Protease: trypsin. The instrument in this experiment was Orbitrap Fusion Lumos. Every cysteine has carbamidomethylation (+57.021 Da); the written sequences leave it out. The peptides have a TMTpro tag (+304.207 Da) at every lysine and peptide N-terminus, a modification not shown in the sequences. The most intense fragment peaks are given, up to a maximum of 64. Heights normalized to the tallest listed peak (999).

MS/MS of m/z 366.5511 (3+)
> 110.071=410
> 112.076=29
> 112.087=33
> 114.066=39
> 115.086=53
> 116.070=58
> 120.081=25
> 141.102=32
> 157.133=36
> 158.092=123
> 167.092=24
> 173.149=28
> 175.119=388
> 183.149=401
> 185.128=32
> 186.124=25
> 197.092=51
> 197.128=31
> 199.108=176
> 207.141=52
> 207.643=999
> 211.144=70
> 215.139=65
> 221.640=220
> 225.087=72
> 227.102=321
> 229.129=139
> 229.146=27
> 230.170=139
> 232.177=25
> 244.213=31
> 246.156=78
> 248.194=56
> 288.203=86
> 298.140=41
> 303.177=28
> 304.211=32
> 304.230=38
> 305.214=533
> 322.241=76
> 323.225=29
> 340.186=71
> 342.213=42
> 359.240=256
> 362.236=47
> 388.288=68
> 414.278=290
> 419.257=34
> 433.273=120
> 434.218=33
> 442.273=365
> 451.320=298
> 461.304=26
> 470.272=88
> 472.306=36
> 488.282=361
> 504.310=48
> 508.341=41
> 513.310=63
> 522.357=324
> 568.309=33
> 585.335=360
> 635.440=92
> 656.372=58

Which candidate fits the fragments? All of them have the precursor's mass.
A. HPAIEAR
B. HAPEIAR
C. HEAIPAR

The answer is B. How many b and y ions does each candidate match? 6 for A, 9 for B and 5 for C.

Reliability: 99%
Annotated peaks: y1 at 175.119, y2 at 246.156, y3 at 359.240, y4 at 488.282, y5 at 585.335, y6 at 656.372, b1 at 442.273, b1++ at 221.640, b2 at 513.310, y1-NH3 at 158.092, y2-NH3 at 229.129, y3-NH3 at 342.213, y4-H2O at 470.272, y5-NH3 at 568.309, a1 at 414.278, internal-APE at 298.140, internal-PEI at 340.186, imm(H) at 110.071, imm(R-NH3) at 112.087, cleaved tag at 305.214